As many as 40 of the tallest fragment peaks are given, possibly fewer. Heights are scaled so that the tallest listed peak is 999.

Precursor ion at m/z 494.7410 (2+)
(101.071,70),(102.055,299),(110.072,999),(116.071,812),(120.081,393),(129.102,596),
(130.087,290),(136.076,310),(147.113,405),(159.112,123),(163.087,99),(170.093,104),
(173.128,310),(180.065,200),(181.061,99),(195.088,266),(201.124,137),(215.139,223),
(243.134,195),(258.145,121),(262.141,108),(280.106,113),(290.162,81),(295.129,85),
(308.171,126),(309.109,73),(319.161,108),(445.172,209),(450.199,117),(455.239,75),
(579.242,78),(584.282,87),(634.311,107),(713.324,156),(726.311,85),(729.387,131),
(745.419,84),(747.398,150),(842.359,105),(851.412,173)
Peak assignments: 147.11 y1; 851.41 y7; 195.09 b2; 308.17 b3; 455.24 b4; 584.28 b5; 713.32 b6; 842.36 b7; 129.10 y1-H2O; 130.09 y1-NH3; 258.15 y2-H2O; 290.16 b3-H2O; 102.06 immonium E; 110.07 immonium H; 120.08 immonium F
Assignment: HGLFEEEK - very strong, 99%
Elemental formula: C44H65N11O15; Calculated mass: 987.4662 Da; Precursor mass error: +1.3 ppm; Matched intensity: 50%; Cleavages seen: 7 of 7; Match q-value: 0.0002; Neutral mass: 987.467 Da; Residues the ladder does not order: none

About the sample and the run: Digest: trypsin. MS2 spectra: HCD, acquired on Q Exactive HF.